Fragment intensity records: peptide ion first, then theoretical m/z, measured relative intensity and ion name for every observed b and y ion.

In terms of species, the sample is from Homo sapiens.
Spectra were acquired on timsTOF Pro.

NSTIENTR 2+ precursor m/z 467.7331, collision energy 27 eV
1. m/z=303.130, I=625 = b3
2. m/z=390.210, I=761 = y3
3. m/z=519.252, I=781 = y4
4. m/z=632.336, I=768 = y5
5. m/z=733.384, I=999 = y6
6. m/z=820.416, I=584 = y7

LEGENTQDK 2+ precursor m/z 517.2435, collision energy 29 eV
1. m/z=243.134, I=251 = b2
2. m/z=262.140, I=296 = y2
3. m/z=300.155, I=135 = b3
4. m/z=491.246, I=187 = y4
5. m/z=605.289, I=234 = y5
6. m/z=734.332, I=461 = y6
7. m/z=791.353, I=999 = y7
8. m/z=920.396, I=284 = y8

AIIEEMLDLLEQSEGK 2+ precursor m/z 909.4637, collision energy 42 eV
1. m/z=298.213, I=500 = b3
2. m/z=420.209, I=559 = y4
3. m/z=427.255, I=999 = b4
4. m/z=548.267, I=537 = y5
5. m/z=556.298, I=392 = b5
6. m/z=677.310, I=430 = y6
7. m/z=687.338, I=478 = b6
8. m/z=790.394, I=408 = y7
9. m/z=800.422, I=440 = b7
10. m/z=903.478, I=247 = y8
11. m/z=915.449, I=446 = b8
12. m/z=1018.505, I=542 = y9
13. m/z=1028.533, I=585 = b9
14. m/z=1131.589, I=392 = y10
15. m/z=1141.617, I=424 = b10
16. m/z=1262.630, I=435 = y11
17. m/z=1270.660, I=301 = b11
18. m/z=1391.672, I=328 = y12
19. m/z=1633.799, I=91 = y14

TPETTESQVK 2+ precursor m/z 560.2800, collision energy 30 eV
1. m/z=246.181, I=767 = y2
2. m/z=374.240, I=812 = y3
3. m/z=461.272, I=776 = y4
4. m/z=590.314, I=624 = y5
5. m/z=659.288, I=633 = b6
6. m/z=691.362, I=580 = y6
7. m/z=792.410, I=847 = y7
8. m/z=874.379, I=705 = b8
9. m/z=921.452, I=999 = y8
10. m/z=1018.505, I=277 = y9

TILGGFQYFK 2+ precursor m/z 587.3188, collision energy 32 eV
1. m/z=457.245, I=428 = y3
2. m/z=585.303, I=365 = y4
3. m/z=732.372, I=559 = y5
4. m/z=789.393, I=514 = y6
5. m/z=846.414, I=799 = y7
6. m/z=959.499, I=999 = y8

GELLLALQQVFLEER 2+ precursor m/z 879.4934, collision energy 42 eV
1. m/z=300.155, I=999 = b3
2. m/z=413.239, I=510 = b4
3. m/z=433.204, I=732 = y3
4. m/z=526.324, I=348 = b5
5. m/z=546.288, I=605 = y4
6. m/z=597.361, I=787 = b6
7. m/z=693.357, I=686 = y5
8. m/z=710.445, I=419 = b7
9. m/z=792.425, I=636 = y6
10. m/z=838.503, I=545 = b8
11. m/z=920.484, I=464 = y7
12. m/z=966.562, I=247 = b9
13. m/z=1048.542, I=464 = y8
14. m/z=1065.630, I=494 = b10
15. m/z=1161.626, I=252 = y9
16. m/z=1232.663, I=585 = y10
17. m/z=1345.747, I=343 = y11
18. m/z=1458.832, I=368 = y12

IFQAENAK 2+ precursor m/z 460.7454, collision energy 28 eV
1. m/z=332.193, I=999 = y3
2. m/z=461.235, I=411 = y4
3. m/z=532.273, I=369 = y5
4. m/z=660.331, I=395 = y6
5. m/z=703.341, I=283 = b6
6. m/z=807.400, I=454 = y7

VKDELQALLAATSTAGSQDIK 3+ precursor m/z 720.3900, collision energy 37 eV
1. m/z=343.198, I=825 = b3
2. m/z=375.224, I=721 = y3
3. m/z=392.714, I=930 = b7²⁺
4. m/z=472.240, I=638 = b4
5. m/z=503.282, I=652 = y4
6. m/z=505.798, I=992 = b9²⁺
7. m/z=575.291, I=638 = y12²⁺
8. m/z=576.835, I=624 = b11²⁺
9. m/z=585.324, I=326 = b5
10. m/z=590.314, I=985 = y5
11. m/z=647.336, I=513 = y6
12. m/z=688.375, I=624 = y14²⁺
13. m/z=713.383, I=666 = b6
14. m/z=718.373, I=486 = y7
15. m/z=721.398, I=236 = b14²⁺
16. m/z=784.420, I=381 = b7
17. m/z=785.428, I=999 = b16²⁺
18. m/z=819.421, I=416 = y8
19. m/z=897.504, I=950 = b8
20. m/z=906.453, I=618 = y9
21. m/z=1007.500, I=409 = y10
22. m/z=1010.588, I=534 = b9
23. m/z=1078.537, I=576 = y11
24. m/z=1081.625, I=222 = b10
25. m/z=1149.575, I=645 = y12
26. m/z=1152.662, I=534 = b11
27. m/z=1262.659, I=402 = y13

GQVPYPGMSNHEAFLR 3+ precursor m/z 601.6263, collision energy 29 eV
1. m/z=506.309, I=513 = y4
2. m/z=581.277, I=524 = y10²⁺
3. m/z=629.803, I=448 = y11²⁺
4. m/z=635.351, I=324 = y5
5. m/z=711.335, I=519 = y12²⁺
6. m/z=759.862, I=999 = y13²⁺
7. m/z=809.396, I=275 = y14²⁺
8. m/z=973.485, I=259 = y8
9. m/z=1161.547, I=443 = y10
10. m/z=1258.600, I=292 = y11

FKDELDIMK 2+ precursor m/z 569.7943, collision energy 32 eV
1. m/z=276.171, I=675 = b2
2. m/z=278.153, I=579 = y2
3. m/z=391.198, I=909 = b3
4. m/z=391.237, I=648 = y3
5. m/z=506.264, I=834 = y4
6. m/z=520.240, I=641 = b4
7. m/z=619.348, I=834 = y5
8. m/z=748.351, I=668 = b6
9. m/z=748.391, I=613 = y6
10. m/z=861.435, I=579 = b7
11. m/z=863.418, I=999 = y7
12. m/z=991.513, I=469 = y8
13. m/z=992.476, I=744 = b8

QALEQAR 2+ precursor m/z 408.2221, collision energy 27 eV
1. m/z=374.215, I=414 = y3
2. m/z=442.230, I=255 = b4
3. m/z=503.257, I=999 = y4
4. m/z=616.341, I=652 = y5
5. m/z=687.378, I=188 = y6

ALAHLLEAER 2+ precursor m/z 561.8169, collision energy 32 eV
1. m/z=256.166, I=188 = b3
2. m/z=304.162, I=167 = y2
3. m/z=375.199, I=195 = y3
4. m/z=393.224, I=250 = b4
5. m/z=504.241, I=216 = y4
6. m/z=506.309, I=112 = b5
7. m/z=617.325, I=645 = y5
8. m/z=730.409, I=999 = y6
9. m/z=748.435, I=218 = b7
10. m/z=819.472, I=127 = b8
11. m/z=867.468, I=474 = y7
12. m/z=938.505, I=250 = y8
13. m/z=948.515, I=114 = b9